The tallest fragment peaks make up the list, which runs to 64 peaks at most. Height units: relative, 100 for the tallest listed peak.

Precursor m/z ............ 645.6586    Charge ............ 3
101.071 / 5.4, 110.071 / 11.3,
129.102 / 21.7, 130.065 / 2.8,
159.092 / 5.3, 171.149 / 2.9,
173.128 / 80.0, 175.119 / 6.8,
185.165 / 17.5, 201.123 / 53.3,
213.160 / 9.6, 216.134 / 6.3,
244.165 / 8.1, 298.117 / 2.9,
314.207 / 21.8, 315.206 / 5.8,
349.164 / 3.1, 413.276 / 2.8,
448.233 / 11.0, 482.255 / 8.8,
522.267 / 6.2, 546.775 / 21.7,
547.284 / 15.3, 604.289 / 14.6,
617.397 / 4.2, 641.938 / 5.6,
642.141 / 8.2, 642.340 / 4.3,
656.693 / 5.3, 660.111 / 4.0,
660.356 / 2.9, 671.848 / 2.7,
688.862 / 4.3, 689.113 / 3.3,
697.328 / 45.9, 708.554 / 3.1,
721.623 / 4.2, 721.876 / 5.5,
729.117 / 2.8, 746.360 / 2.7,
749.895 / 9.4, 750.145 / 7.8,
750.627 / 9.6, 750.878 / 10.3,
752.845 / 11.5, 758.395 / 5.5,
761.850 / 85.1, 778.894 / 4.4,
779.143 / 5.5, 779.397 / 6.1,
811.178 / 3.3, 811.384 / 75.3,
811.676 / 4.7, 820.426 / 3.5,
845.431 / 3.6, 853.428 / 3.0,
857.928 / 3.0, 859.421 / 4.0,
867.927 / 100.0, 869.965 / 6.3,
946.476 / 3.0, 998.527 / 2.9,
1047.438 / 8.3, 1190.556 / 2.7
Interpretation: TVLVEWDETSPRPYSR
How sure: 99%
Chemical formula: C86H131N23O28
Mass error: +0.3 ppm
Share of listed intensity explained: 70%
Backbone bonds with an ion: 9 of 15
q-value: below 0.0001
Measured neutral mass: 1933.954 Da
Residues the ladder does not order: T1-V2, T9-R12, P13-S15
Labelled peaks: y1 +R 175.119 | y4 +PYS 522.267 | y8++ 482.255 | y9++ +E 546.775 | y10++ +D 604.289 | y11++ +W 697.328 | y12++ +E 761.850 | y13++ +V 811.384 | y14++ +L 867.927 | b2 +TV 201.123 | b3 +L 314.207 | b4 +V 413.276 | y5-H2O 660.356 | y6-NH3 758.395 | y7-NH3 845.431 | y8-NH3 946.476 | y12-H2O++ 752.845 | y14-NH3++ 859.421 | a2 173.128 | int(VL-CO) 185.165 | int(VL) 213.160 | immonium W 159.092

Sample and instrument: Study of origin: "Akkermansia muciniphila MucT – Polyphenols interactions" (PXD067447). Biological source: Akkermansia muciniphila ATCC BAA-835. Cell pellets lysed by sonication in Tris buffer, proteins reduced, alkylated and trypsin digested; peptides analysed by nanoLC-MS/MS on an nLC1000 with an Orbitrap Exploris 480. Sample conditions: strain: MucT (ATCC BAA-835); material: cells; medium: basal medium; treatment: vehicle control; time: 21 h. The digesting enzyme was trypsin. MS2 spectra: HCD, acquired on Orbitrap Exploris 480.